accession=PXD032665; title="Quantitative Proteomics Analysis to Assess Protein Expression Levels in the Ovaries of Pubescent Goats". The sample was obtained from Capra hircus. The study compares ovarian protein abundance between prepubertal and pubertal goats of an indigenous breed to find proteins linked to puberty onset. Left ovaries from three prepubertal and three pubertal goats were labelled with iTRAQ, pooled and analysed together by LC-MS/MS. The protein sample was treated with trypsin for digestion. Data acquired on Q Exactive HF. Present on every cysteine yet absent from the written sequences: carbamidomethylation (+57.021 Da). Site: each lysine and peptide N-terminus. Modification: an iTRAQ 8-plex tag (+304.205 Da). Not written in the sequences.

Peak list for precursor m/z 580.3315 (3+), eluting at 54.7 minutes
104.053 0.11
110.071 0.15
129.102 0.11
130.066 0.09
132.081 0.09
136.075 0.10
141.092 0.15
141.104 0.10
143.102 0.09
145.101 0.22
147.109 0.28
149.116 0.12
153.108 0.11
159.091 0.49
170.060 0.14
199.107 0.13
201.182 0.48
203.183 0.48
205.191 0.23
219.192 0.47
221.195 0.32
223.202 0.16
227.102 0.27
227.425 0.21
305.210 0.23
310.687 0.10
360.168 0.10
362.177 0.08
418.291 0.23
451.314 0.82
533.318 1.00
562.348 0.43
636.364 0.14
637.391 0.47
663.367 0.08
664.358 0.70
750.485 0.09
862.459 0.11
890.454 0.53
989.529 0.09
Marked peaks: 104.053 = imm M | 159.091 = imm W | 199.107 = internal PE-CO | 227.102 = internal PE | 305.210 = whole tag | 310.687 = y2-NH3++ | 418.291 = b1 | 451.314 = y1 | 533.318 = b2 | 636.364 = a3 | 637.391 = y2 | 664.358 = b3 | 750.485 = y3 | 862.459 = a5 | 890.454 = b5 | 989.529 = b6
Peptide: LDMPEVLWK
Estimated probability: 90%
PTMs: only the fixed ones
Chemical formula: C67[13C]14H131N17[15N]2O20S
Calculated mass: 1737.9949 Da
Matched intensity: 53%
Cleavages seen: 7 of 8
Precursor neutral mass: 1737.973 Da